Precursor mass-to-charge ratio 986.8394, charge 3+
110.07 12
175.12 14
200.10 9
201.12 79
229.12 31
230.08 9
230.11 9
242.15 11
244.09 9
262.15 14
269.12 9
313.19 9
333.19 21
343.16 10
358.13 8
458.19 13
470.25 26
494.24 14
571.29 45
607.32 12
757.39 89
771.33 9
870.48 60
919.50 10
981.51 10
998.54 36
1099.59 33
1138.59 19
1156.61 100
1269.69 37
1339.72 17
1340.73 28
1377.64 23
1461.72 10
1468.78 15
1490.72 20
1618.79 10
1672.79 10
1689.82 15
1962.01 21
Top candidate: DLNDQNALLHDQIQALGTQLSVTHASR, 99%
Mods: none; Elemental formula: C124H204N40O44; Monoisotopic mass: 2957.4955 Da; Share of listed intensity explained: 94%; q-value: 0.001; Measured neutral mass: 2957.496 Da
Ions assigned: 110.07 = imm(H); 175.12 = y1; 200.10 = int(QA); 201.12 = a2; 229.12 = b2; 230.08 = int(ND); 230.11 = int(TQ); 242.15 = int(QI); 244.09 = int(DQ); 262.15 = y2; 313.19 = int(IQA); 333.19 = y3; 343.16 = b3; 358.13 = int(NDQ); 458.19 = b4; 470.25 = y4; 494.24 = int(LHDQ); 571.29 = y5; 757.39 = y7; 771.33 = b7; 870.48 = y8; 981.51 = y18 2+; 998.54 = y9; 1099.59 = y10; 1138.59 = y11-H2O; 1156.61 = y11; 1269.69 = y12; 1340.73 = y13; 1377.64 = b12; 1468.78 = y14; 1490.72 = b13; 1618.79 = b14; 1672.79 = b15-NH3; 1689.82 = b15; 1962.01 = y18

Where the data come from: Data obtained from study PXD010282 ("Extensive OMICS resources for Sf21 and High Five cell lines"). The study covers Spodoptera frugiperda and Trichoplusia ni. The sample: strain: Sf21; material: cells; extract: tryptic peptides, high pH reversed-phase prefractionated; method: MaxQuant Andromeda peak list, HCD FTMS. For digestion, trypsin was used. Fragments with a clear isotope pattern were recalculated as singly charged ions.